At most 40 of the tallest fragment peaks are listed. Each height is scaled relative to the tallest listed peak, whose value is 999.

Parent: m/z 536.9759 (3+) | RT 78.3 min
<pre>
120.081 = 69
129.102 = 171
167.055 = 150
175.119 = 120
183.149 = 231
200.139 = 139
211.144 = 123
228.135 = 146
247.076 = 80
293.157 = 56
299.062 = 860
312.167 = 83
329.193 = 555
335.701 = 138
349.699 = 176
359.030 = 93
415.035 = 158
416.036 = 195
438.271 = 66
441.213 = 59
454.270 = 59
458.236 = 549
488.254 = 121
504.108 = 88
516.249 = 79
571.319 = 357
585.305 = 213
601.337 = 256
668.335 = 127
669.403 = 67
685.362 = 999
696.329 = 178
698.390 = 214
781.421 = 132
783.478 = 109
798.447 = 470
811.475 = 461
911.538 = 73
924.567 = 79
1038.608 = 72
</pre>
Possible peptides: {"IKDMLPIINIEGPR": "99%"}
PTMs: none | Molecular formula: C72H125N19O20S | Mass error: -0.6 ppm | Share of listed intensity explained: 70% | Cleavages seen: 9 of 13 | Order not shown by the fragments: I1-M4, G12-P13
Fragment assignments: y6 685.362; y3 329.193; y4 458.236; y7 798.447; b7 811.475; y5 571.319; b5 601.337; LP-CO internal 183.149; b6 698.390; b6^2 349.699; IN internal 228.135; IN-CO internal 200.139; y7-NH3 781.421; y6-NH3 668.335; LP internal 211.144; b4 488.254; y1 175.119; a7 783.478; y3-NH3 312.167; DM internal 247.076; b8 924.567; y8 911.538; b9 1038.608; PIIN internal 438.271; y4-NH3 441.213; b8-NH3^2 454.270

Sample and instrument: Derived from Paracoccus denitrificans SD1. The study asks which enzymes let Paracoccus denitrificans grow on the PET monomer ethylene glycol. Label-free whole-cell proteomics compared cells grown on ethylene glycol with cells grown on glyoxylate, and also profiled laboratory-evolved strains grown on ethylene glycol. Proteolytic enzyme: trypsin. MS2 spectra: HCD, acquired on Orbitrap Exploris 480.